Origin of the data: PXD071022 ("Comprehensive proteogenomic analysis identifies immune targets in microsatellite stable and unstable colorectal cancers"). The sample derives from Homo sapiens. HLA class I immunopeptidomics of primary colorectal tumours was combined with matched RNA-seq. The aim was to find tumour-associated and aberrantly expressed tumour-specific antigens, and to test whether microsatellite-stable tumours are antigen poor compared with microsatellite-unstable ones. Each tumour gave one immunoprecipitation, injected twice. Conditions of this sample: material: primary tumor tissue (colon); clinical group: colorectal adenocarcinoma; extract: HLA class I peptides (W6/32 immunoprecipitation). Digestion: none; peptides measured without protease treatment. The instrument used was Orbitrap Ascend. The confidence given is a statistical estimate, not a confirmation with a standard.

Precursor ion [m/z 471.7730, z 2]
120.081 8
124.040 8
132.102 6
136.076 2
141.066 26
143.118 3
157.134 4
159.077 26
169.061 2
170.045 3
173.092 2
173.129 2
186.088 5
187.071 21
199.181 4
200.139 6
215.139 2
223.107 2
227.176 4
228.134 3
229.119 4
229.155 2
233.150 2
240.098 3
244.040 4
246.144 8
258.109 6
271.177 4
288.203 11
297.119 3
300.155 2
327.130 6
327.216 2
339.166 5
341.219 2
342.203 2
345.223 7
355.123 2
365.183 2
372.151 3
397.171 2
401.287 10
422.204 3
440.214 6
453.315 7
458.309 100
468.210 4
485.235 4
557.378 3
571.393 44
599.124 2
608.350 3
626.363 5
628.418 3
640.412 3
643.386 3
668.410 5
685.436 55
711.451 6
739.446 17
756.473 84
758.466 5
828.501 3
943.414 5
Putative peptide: GEANLGLRL, 99%
Modifications: none
Elemental formula: C40H71N13O13
Calculated monoisotopic mass: 941.5294 Da
Precursor mass error: +2.1 ppm
Matched intensity: 71%
Backbone bonds with an ion: 7 of 8
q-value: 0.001
Source protein: Scavenger receptor cysteine-rich type 1 protein M160 (CD163L1, Q9NR16)
Residues: 149-157
Protein's organism: Homo sapiens
Order taken from the database: G1-E2
Assigned peaks: {"132.10": "y1", "159.08": "a2", "169.06": "b2-H2O", "186.09": "int AN", "187.07": "b2", "200.14": "int NL-CO", "228.13": "int NL", "240.10": "b3-H2O", "258.11": "b3", "271.18": "y2-NH3", "288.20": "y2", "327.22": "int GLR", "355.12": "b4-NH3", "372.15": "b4", "401.29": "y3", "458.31": "y4", "468.21": "b5-NH3", "485.24": "b5", "571.39": "y5", "668.41": "y6-NH3", "685.44": "y6", "739.45": "y7-NH3", "756.47": "y7"}